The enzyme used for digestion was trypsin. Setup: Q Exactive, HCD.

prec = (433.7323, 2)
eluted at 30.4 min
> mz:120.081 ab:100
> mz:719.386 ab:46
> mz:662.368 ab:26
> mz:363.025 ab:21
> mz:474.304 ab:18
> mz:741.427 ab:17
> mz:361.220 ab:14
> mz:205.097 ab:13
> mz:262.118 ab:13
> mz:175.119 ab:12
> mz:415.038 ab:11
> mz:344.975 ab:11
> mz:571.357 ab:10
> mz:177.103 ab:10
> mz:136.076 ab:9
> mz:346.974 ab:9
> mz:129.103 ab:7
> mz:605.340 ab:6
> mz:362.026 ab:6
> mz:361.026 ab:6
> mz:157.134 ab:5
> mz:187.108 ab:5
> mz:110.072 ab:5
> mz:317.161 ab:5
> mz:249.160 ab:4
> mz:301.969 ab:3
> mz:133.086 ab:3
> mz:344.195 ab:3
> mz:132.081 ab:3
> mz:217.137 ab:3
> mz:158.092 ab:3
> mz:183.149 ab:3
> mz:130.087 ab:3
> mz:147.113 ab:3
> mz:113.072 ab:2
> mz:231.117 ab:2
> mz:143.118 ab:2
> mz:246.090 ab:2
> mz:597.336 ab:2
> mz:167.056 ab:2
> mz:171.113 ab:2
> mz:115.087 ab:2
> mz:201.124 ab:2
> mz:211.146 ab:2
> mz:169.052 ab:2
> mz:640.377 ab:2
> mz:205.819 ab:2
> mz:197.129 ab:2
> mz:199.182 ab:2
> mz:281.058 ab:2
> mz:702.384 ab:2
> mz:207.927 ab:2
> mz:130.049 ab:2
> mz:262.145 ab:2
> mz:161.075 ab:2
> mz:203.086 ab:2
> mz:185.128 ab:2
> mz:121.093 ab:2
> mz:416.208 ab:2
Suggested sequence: FGGMISVR
ID confidence: 0.99
Also possible: none
Modifications: none
Elemental formula: C38H63N11O10S
Theoretical neutral mass: 865.4480 Da
Mass error: +2.4 ppm
Backbone bonds with an ion: 6 of 7
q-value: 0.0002
Neutral mass: 865.450 Da
Peak annotations: 175.12 (y1) | 361.22 (y3) | 474.30 (y4) | 605.34 (y5) | 662.37 (y6) | 719.39 (y7) | 205.10 (b2) | 262.12 (b3) | 158.09 (y1-NH3) | 344.20 (y3-NH3) | 177.10 (a2) | 187.11 (int(SV)) | 201.12 (int(IS)) | 246.09 (int(GGM)) | 120.08 (immonium F)